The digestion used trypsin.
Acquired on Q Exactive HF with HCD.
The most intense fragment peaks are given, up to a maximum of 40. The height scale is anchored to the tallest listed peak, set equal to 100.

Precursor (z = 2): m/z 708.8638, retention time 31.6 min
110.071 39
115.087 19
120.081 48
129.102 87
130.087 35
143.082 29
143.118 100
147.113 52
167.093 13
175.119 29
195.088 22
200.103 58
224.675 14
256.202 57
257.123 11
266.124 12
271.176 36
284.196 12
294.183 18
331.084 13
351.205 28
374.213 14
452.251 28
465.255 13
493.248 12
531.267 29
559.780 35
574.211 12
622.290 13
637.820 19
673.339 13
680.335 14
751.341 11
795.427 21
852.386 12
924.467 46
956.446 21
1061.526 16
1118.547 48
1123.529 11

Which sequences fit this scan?
- AAGVGHEETLTGFK, 99%

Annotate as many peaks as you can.
imm. H (110.071); a_2 (115.087); imm. F (120.081); y_1-18 (129.102); y_1-17 (130.087); b_2 (143.082); y_1 (147.113); int(GH-28) (167.093); int(GH) (195.088); b_3 (200.103); y_2 (294.183); y_3 (351.205); y_4 (452.251); a_6 (465.255); b_6 (493.248); y_9^2 (531.267); y_10^2 (559.780); b_7 (622.290); y_12^2 (637.820); y_13^2 (673.339); b_8 (751.341); y_7 (795.427); b_9 (852.386); y_8 (924.467); y_9 (1061.526); y_10 (1118.547); b_12 (1123.529)

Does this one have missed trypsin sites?
Missed cleavages: none.

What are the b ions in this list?
b2, b3, b6, b7, b8, b9 and b12.